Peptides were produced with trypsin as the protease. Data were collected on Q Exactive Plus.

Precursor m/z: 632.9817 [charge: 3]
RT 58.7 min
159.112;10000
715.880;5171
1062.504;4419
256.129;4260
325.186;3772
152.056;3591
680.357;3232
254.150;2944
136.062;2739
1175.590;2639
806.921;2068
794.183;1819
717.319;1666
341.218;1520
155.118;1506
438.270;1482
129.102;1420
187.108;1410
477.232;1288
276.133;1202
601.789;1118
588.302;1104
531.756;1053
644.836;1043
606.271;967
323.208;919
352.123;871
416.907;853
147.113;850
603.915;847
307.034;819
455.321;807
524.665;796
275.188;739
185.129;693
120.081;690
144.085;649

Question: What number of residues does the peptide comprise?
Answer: Residues: 17.

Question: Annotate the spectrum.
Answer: y1 +K (147.113) | y4 +ESN (477.232) | y5 +E (606.271) | y9 (1062.504) | y9++ (531.756) | y10 +L (1175.590) | y10++ (588.302) | y11++ +L (644.836) | y12++ +A (680.357) | y13++ +A (715.880) | b2 +SV (187.108) | y1-H2O (129.102) | y15-H3PO4++ (806.921) | b3-H3PO4 (256.129) | a2 (159.112) | int. IA (185.129)

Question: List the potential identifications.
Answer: SVS[Phospho]IAALLDVNKEESNK
Chance of being right: 98%